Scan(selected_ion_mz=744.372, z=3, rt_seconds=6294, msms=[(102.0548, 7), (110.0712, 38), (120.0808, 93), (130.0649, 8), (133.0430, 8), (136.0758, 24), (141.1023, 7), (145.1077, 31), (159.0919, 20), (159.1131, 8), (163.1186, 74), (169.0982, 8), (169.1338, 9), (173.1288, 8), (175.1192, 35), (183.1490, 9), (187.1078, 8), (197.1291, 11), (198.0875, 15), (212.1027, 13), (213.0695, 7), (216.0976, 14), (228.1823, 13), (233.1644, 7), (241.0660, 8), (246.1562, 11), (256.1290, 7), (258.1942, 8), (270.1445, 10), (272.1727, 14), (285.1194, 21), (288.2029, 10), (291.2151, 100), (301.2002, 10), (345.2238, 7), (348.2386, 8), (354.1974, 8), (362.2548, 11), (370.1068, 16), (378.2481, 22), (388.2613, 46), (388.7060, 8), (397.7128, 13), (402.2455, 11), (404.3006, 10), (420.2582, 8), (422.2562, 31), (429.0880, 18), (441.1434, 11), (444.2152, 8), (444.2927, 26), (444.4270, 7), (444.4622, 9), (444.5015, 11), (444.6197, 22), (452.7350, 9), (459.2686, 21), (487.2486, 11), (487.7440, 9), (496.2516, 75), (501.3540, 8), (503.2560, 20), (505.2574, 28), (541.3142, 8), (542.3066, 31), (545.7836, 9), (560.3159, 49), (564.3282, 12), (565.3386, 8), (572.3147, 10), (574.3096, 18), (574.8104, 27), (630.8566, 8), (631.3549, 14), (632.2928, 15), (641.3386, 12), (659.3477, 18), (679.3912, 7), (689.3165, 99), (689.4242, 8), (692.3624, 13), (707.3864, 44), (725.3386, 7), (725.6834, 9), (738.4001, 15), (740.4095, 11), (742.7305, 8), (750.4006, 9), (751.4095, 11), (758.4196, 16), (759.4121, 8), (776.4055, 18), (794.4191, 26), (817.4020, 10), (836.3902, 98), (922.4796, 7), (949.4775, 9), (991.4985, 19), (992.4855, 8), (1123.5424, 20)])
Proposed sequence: (+144.10)-TVNTFSQSVSSLFGEDNVR
Probability: 99%
Modified residues: an iTRAQ 4-plex tag on the N-terminus
Matched intensity: 36%
Organism: Homo sapiens
Stretches of unproven order: S8-V9, D16-V18
Fragment ions: 689.3165 -> y6, 836.3902 -> y7, 120.0808 -> immonium F, 560.3159 -> b4, 707.3864 -> b5, 175.1192 -> y1, 145.1077 -> tag ion, 542.3066 -> b4-H2O, 794.4191 -> b6, 459.2686 -> b3, 503.2560 -> y4, 1123.5424 -> y10, 991.4985 -> b8-H2O, 776.4055 -> b6-H2O, 632.2928 -> y5, 246.1562 -> b1, 949.4775 -> y8, 992.4855 -> b8-NH3, 102.0548 -> immonium E, 345.2238 -> b2, 679.3912 -> a5, 922.4796 -> b7

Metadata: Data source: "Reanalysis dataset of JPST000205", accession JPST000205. The specimen is from Homo sapiens. Quantitative proteomics comparing a metastatic clone of the colorectal cancer cell line HCT116 with its non-metastatic parent clone. Samples were iTRAQ 4-plex labelled (metastatic: 116/117. The sample: strain: HCT116; material: cells; health: colorectal cancer; itraq mix: metastatic clone (116, 117) vs non-metastatic parent clone (114, 115). The protease used was trypsin. Analysis was carried out on LTQ Orbitrap Velos.